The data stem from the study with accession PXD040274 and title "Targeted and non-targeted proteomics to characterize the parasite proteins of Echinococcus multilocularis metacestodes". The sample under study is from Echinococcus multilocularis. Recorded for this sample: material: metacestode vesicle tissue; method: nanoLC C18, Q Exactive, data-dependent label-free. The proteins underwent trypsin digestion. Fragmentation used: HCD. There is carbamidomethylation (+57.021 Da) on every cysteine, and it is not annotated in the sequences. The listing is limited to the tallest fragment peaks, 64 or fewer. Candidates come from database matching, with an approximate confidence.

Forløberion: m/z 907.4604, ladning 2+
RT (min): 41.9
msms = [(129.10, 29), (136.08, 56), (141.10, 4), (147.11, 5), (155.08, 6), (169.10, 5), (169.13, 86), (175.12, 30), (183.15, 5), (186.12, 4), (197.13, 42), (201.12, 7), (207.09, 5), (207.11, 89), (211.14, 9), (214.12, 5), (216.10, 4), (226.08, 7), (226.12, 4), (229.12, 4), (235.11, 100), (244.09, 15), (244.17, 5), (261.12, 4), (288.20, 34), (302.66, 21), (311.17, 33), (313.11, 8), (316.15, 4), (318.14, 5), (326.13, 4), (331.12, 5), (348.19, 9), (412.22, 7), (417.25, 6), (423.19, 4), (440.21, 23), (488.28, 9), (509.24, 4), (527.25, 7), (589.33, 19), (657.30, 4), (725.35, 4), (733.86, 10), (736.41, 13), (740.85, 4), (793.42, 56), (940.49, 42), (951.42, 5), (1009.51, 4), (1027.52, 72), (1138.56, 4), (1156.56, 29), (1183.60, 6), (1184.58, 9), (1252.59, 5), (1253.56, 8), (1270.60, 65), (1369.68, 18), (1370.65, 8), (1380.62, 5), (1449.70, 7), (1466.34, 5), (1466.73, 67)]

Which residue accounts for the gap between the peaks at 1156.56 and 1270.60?
Observed difference: 114.04. Matching residue: asparagine (N). Residue mass: 114.04.

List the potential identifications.
AYLPVNESFGFTAELR (0.99)

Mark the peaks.
b2 235.11, a2 207.11, int PV-CO 169.13, y9 1027.52, y13 1466.73, y11 1270.60, immonium Y 136.08, y7 793.42, y8 940.49, int PV 197.13, y2 288.20, int PVN 311.17, y1 175.12, y10 1156.56, int PVNE 440.21, y5 589.33, y12 1369.68, int NE 244.09, y6 736.41, y13^2 733.86, int LP 211.14, b3 348.19, y4 488.28, int NES-H2O 313.11, int PVNES 527.25, int NE-H2O 226.08, y13-NH3 1449.70, int LP-CO 183.15, int NES 331.12, y11-H2O 1252.59, int VN 214.12, y13-NH3^2 725.35, y9-H2O 1009.51, int NE-CO 216.10, int VN-CO 186.12, y10-H2O 1138.56

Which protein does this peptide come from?
Elongation factor 2 (EmuJ_000865300, A0A068Y960), residues 778 to 793.